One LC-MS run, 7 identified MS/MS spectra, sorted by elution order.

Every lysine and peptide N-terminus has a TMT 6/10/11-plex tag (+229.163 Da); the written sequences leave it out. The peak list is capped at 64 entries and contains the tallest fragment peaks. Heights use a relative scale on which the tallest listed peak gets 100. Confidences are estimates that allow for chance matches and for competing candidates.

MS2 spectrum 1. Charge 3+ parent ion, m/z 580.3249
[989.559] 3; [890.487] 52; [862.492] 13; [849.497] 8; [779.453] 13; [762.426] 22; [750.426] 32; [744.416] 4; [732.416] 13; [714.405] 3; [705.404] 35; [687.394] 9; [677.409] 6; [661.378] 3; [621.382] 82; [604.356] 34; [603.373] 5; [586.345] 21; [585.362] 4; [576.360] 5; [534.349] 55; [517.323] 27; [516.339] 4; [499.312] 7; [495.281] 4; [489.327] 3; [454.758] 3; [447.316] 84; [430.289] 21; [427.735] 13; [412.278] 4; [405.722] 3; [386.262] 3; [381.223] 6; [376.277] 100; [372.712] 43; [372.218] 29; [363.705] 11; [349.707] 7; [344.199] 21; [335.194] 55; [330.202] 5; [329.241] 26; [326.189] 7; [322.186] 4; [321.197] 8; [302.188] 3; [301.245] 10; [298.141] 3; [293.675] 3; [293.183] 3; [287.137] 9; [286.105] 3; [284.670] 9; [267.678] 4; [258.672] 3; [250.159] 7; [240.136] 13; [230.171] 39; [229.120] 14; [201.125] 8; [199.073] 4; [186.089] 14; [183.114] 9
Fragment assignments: 376.277 (y1 +K) | 447.316 (y2 +A) | 534.349 (y3 +S) | 267.678 (y3^2) | 621.382 (y4 +S) | 750.426 (y5 +E) | 849.497 (y6 +V) | 329.241 (b1 +V) | 430.289 (b2 +T) | 517.323 (b3 +S) | 604.356 (b4 +S) | 705.404 (b5 +T) | 762.426 (b6 +G) | 890.487 (b7 +Q) | 989.559 (b8 +V) | 516.339 (y3-H2O) | 258.672 (y3-H2O^2) | 603.373 (y4-H2O) | 302.188 (y4-H2O^2) | 732.416 (y5-H2O) | 412.278 (b2-H2O) | 499.312 (b3-H2O) | 586.345 (b4-H2O) | 687.394 (b5-H2O) | 744.416 (b6-H2O) | 301.245 (a1) | 489.327 (a3) | 576.360 (a4) | 677.409 (a5) | 862.492 (a7) | 186.089 (int. GQ) | 201.125 (int. VE-CO) | 229.120 (int. VE) | 287.137 (int. TGQ) | 230.171 (cleaved tag)
Match: VTSSTGQVESSAK
Confidence: near certain
Mods: only the fixed ones
Elemental formula: C67[13C]8H129N17[15N]2O27
Precursor mass error: +0.8 ppm
Matched intensity: 72%
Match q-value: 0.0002
Neutral mass: 1737.953 Da

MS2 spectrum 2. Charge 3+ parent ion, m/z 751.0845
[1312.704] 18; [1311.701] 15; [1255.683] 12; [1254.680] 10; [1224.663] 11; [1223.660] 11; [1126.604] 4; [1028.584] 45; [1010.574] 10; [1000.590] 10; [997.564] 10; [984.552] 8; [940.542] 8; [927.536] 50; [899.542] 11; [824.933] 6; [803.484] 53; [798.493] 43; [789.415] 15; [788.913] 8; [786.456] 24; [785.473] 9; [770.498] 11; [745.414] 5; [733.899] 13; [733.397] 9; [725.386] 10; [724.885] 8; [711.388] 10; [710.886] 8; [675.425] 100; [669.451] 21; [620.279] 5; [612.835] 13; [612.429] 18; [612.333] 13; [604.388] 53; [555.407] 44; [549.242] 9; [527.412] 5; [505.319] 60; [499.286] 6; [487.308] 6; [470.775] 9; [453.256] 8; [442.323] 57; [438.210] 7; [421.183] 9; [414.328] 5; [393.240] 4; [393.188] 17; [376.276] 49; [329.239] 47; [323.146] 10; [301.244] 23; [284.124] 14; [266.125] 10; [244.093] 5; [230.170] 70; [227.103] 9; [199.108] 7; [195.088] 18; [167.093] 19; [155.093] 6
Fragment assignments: 376.276 (y1 +K) | 505.319 (y2 +E) | 604.388 (y3 +V) | 675.425 (y4 +A) | 803.484 (y5 +Q) | 940.542 (y6 +H) | 470.775 (y6^2) | 997.564 (y7 +G) | 499.286 (y7^2) | 1126.604 (y8 +E) | 1223.660 (y9 +P) | 612.333 (y9^2) | 329.239 (b1 +V) | 442.323 (b2 +L) | 555.407 (b3 +I) | 612.429 (b4 +G) | 669.451 (b5 +G) | 798.493 (b6 +E) | 927.536 (b7 +E) | 1028.584 (b8 +T) | 1254.680 (b10 +PE) | 1311.701 (b11 +G) | 724.885 (b12^2 +H) | 788.913 (b13^2 +Q) | 487.308 (y2-H2O) | 785.473 (y5-H2O) | 786.456 (y5-NH3) | 393.240 (y5-H2O^2) | 1010.574 (b8-H2O) | 301.244 (a1) | 414.328 (a2) | 527.412 (a3) | 770.498 (a6) | 899.542 (a7) | 1000.590 (a8) | 745.414 (precursor-NH3^3) | 167.093 (int. GH-CO) | 195.088 (int. GH) | 199.108 (int. TP) | 227.103 (int. PE) | 244.093 (int. GGE) | 266.125 (int. HQ) | 284.124 (int. PEG) | 323.146 (int. GHQ) | 421.183 (int. PEGH) | 549.242 (int. PEGHQ) | 620.279 (int. PEGHQA) | 230.170 (cleaved tag) | 612.835 (y9^2 13C) | 725.386 (b12^2 13C) | 789.415 (b13^2 13C) | 1224.663 (y9 13C) | 1255.683 (b10 13C) | 1312.704 (b11 13C)
Match: VLIGGEETPEGHQAVEK
Confidence: near certain
Mods: only the fixed ones
Elemental formula: C93[13C]8H165N23[15N]2O32
Precursor mass error: +2.4 ppm
Matched intensity: 93%
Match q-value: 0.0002
Organism: Drosophila melanogaster
Neutral mass: 2250.232 Da

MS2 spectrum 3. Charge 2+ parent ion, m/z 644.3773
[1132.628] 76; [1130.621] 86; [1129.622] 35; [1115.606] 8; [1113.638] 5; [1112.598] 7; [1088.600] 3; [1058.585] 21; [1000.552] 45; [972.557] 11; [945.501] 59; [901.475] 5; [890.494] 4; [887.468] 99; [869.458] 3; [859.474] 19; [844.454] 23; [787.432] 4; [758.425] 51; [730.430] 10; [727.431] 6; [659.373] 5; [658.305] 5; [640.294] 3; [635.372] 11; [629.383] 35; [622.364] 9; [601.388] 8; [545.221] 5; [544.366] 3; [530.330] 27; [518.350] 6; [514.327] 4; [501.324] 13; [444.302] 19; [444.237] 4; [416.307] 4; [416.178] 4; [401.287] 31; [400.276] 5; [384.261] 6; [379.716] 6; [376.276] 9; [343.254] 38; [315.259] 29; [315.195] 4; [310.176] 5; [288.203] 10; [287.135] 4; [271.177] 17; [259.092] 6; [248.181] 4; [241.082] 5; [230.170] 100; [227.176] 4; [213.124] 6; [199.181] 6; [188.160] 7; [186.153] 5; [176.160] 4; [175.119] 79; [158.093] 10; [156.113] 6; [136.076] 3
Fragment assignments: 175.119 (y1 +R) | 288.203 (y2 +I) | 401.287 (y3 +L) | 530.330 (y4 +E) | 659.373 (y5 +E) | 787.432 (y6 +Q) | 844.454 (y7 +G) | 945.501 (y8 +T) | 343.254 (b1 +L) | 444.302 (b2 +T) | 501.324 (b3 +G) | 629.383 (b4 +Q) | 758.425 (b5 +E) | 887.468 (b6 +E) | 1000.552 (b7 +L) | 1113.638 (b8 +I) | 158.093 (y1-NH3) | 271.177 (y2-NH3) | 384.261 (y3-NH3) | 869.458 (b6-H2O) | 315.259 (a1) | 416.307 (a2) | 601.388 (a4) | 730.430 (a5) | 859.474 (a6) | 972.557 (a7) | 635.372 (precursor-H2O^2) | 199.181 (int. LI-CO) | 227.176 (int. LI) | 241.082 (int. EE-H2O) | 259.092 (int. EE) | 287.135 (int. TGQ) | 416.178 (int. TGQE) | 230.170 (cleaved tag)
Match: LTGQEELIR
Confidence: near certain
Mods: only the fixed ones
Elemental formula: C53[13C]4H99N14[15N]O18
Precursor mass error: +0.3 ppm
Matched intensity: 69%
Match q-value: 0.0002
Organism: Drosophila melanogaster
Neutral mass: 1286.740 Da

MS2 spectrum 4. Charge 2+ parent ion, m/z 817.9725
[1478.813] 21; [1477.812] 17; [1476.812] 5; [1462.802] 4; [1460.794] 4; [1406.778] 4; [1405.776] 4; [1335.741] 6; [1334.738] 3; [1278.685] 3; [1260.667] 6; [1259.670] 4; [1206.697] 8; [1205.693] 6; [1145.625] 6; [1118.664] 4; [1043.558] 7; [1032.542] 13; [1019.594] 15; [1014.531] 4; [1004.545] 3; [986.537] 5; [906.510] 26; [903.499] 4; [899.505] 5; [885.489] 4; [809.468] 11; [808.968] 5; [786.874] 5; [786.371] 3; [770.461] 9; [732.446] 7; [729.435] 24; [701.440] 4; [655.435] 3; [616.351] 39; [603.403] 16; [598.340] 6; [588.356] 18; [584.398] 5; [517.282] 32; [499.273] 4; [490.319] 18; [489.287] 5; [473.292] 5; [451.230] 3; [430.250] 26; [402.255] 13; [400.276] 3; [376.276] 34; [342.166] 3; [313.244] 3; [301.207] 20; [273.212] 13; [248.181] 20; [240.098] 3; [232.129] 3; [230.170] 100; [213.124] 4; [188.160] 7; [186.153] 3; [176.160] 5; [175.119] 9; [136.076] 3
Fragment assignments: 376.276 (y1 +K) | 490.319 (y2 +N) | 603.403 (y3 +L) | 732.446 (y4 +E) | 906.510 (y6 +SS) | 1019.594 (y7 +I) | 1118.664 (y8 +V) | 1205.693 (y9 +S) | 1334.738 (y10 +E) | 301.207 (b1 +A) | 430.250 (b2 +E) | 517.282 (b3 +S) | 616.351 (b4 +V) | 729.435 (b5 +I) | 903.499 (b7 +SS) | 1032.542 (b8 +E) | 1145.625 (b9 +L) | 1259.670 (b10 +N) | 473.292 (y2-NH3) | 499.273 (b3-H2O) | 598.340 (b4-H2O) | 885.489 (b7-H2O) | 1014.531 (b8-H2O) | 273.212 (a1) | 402.255 (a2) | 489.287 (a3) | 588.356 (a4) | 701.440 (a5) | 1004.545 (a8) | 808.968 (precursor-H2O^2) | 230.170 (cleaved tag) | 1206.697 (y9 13C)
Match: AESVISSELNK
Confidence: near certain
Mods: only the fixed ones
Elemental formula: C65[13C]8H125N15[15N]2O24
Precursor mass error: +0.7 ppm
Matched intensity: 71%
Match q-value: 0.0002
Organism: Drosophila melanogaster
Neutral mass: 1633.930 Da

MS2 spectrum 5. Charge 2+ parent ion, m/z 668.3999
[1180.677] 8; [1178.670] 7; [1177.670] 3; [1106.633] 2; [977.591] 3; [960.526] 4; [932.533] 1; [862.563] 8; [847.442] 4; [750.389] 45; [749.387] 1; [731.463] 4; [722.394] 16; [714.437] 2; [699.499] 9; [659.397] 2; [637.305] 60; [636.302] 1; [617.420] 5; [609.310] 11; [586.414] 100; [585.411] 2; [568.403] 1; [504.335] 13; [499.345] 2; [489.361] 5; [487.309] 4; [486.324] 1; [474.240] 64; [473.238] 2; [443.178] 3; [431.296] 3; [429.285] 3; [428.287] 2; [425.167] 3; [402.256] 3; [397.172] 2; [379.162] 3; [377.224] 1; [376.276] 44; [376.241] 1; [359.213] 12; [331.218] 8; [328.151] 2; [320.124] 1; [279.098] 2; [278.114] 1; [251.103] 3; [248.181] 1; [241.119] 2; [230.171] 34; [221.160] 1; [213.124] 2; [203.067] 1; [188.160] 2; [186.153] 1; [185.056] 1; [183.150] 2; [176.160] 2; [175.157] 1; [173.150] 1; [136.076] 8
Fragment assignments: 376.276 (y1 +K) | 489.361 (y2 +I) | 586.414 (y3 +P) | 699.499 (y4 +I) | 862.563 (y5 +Y) | 977.591 (y6 +D) | 359.213 (b1 +E) | 474.240 (b2 +D) | 637.305 (b3 +Y) | 750.389 (b4 +I) | 847.442 (b5 +P) | 960.526 (b6 +I) | 568.403 (y3-H2O) | 331.218 (a1) | 609.310 (a3) | 722.394 (a4) | 932.533 (a6) | 659.397 (precursor-H2O^2) | 251.103 (int. DY-CO) | 279.098 (int. DY) | 136.076 (imm. Y) | 230.171 (cleaved tag)
Match: EDYIPIK
Confidence: near certain
Mods: only the fixed ones
Elemental formula: C57[13C]8H104N10[15N]2O17
Precursor mass error: +0.1 ppm
Matched intensity: 81%
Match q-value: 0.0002
Organism: Drosophila melanogaster
Neutral mass: 1334.785 Da

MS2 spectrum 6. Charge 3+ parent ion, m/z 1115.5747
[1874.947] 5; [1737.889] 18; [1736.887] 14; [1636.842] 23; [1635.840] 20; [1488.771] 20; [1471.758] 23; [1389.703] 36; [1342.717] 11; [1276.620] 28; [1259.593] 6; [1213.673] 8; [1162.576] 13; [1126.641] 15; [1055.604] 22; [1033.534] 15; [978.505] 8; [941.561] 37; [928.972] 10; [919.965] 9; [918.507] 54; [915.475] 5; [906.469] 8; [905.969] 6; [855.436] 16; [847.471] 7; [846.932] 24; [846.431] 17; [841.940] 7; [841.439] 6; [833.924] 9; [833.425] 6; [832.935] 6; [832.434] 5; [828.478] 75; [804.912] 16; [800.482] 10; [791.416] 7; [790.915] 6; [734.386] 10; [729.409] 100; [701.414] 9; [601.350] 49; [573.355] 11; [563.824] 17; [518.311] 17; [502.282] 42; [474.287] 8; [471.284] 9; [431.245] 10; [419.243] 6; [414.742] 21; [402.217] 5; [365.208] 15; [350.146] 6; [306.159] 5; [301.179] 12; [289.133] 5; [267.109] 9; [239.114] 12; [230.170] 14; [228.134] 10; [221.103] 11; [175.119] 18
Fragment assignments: 175.119 (y1 +R) | 306.159 (y2 +M) | 419.243 (y3 +L) | 518.311 (y4 +V) | 734.386 (y6 +SE) | 847.471 (y7 +L) | 918.507 (y8 +A) | 1033.534 (y9 +D) | 1162.576 (y10 +E) | 1276.620 (y11 +N) | 1389.703 (y12 +L) | 1488.771 (y13 +V) | 1635.840 (y14 +F) | 1736.887 (y15 +T) | 431.245 (b3 +GGS) | 502.282 (b4 +A) | 601.350 (b5 +V) | 729.409 (b6 +Q) | 828.478 (b7 +V) | 941.561 (b8 +I) | 1055.604 (b9 +N) | 1126.641 (b10 +A) | 1213.673 (b11 +S) | 1342.717 (b12 +E) | 1471.758 (b13 +E) | 804.912 (b14^2 +H) | 855.436 (b15^2 +T) | 928.972 (b16^2 +F) | 978.505 (b17^2 +V) | 289.133 (y2-NH3) | 402.217 (y3-NH3) | 1259.593 (y11-NH3) | 846.431 (b15-H2O^2) | 919.965 (b16-H2O^2) | 474.287 (a4) | 573.355 (a5) | 701.414 (a6) | 800.482 (a7) | 221.103 (int. HT-H2O) | 228.134 (int. VQ) | 239.114 (int. HT) | 267.109 (int. EH) | 230.170 (cleaved tag) | 846.932 (b15-H2O^2 13C) | 1636.842 (y14 13C) | 1737.889 (y15 13C)
Match: GGSAVQVINASEEHTFVLNEDALSEVLMR
Confidence: near certain
Mods: only the fixed ones
Elemental formula: C141[13C]4H235N38[15N]O49S
Precursor mass error: +3.0 ppm
Matched intensity: 85%
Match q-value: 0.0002
Organism: Drosophila melanogaster
Neutral mass: 3343.702 Da

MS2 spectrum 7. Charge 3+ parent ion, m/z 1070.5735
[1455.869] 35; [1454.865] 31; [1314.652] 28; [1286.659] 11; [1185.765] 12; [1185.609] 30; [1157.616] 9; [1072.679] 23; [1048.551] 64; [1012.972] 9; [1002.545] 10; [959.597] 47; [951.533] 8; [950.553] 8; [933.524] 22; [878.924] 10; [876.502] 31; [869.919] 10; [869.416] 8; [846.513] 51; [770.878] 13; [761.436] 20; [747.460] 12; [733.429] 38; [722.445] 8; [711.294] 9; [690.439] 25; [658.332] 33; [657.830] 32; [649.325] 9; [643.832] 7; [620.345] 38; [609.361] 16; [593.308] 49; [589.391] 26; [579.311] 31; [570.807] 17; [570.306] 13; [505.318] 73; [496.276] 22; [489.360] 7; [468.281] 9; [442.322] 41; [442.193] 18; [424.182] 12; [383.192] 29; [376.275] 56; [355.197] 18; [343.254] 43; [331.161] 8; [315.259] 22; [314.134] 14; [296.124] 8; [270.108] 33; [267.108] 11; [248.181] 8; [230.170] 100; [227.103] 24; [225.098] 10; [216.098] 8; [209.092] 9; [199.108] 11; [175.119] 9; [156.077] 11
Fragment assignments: 376.275 (y1 +K) | 505.318 (y2 +E) | 620.345 (y3 +D) | 733.429 (y4 +L) | 846.513 (y5 +L) | 959.597 (y6 +I) | 1072.679 (y7 +I) | 1185.765 (y8 +I) | 1454.865 (y11 +PGD) | 343.254 (b1 +I) | 442.322 (b2 +V) | 589.391 (b3 +F) | 690.439 (b4 +T) | 747.460 (b5 +G) | 876.502 (b6 +E) | 933.524 (b7 +G) | 1048.551 (b8 +D) | 1185.609 (b9 +H) | 593.308 (b9^2) | 1314.652 (b10 +E) | 657.830 (b10^2) | 770.878 (b12^2 +PE) | 1012.972 (b17^2) | 869.416 (b14-H2O^2) | 315.259 (a1) | 1157.616 (a9) | 1286.659 (a10) | 199.108 (int. EP-CO) | 209.092 (int. EP-H2O) | 216.098 (int. SQ) | 227.103 (int. EP) | 267.108 (int. HE) | 270.108 (int. PGD) | 296.124 (int. PES-H2O) | 314.134 (int. PES) | 383.192 (int. PGDI) | 442.193 (int. PESQ) | 496.276 (int. PGDII) | 609.361 (int. PGDIII) | 230.170 (cleaved tag) | 658.332 (b10^2 13C) | 869.919 (b14-H2O^2 13C) | 1455.869 (y11 13C)
Match: IVFTGEGDHEPESQPGDIIILLDEK
Confidence: near certain
Mods: only the fixed ones
Elemental formula: C138[13C]8H231N31[15N]2O47
Precursor mass error: +2.4 ppm
Matched intensity: 83%
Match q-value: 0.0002
Organism: Drosophila melanogaster
Neutral mass: 3208.699 Da

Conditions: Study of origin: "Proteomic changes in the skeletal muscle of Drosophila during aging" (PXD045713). The sample material stems from Drosophila melanogaster. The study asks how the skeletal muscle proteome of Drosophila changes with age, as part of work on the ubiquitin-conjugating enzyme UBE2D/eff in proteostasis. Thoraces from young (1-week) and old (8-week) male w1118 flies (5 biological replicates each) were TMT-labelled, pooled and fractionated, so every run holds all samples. Experimental condition: run type: fraction series; strain: w1118; material: thorax (skeletal muscle), male; mixed conditions: age 1 week and 8 weeks; fraction: 14. Peptides were generated by digestion with trypsin. The fragmentation method was HCD, and the measurements were made on Orbitrap Fusion.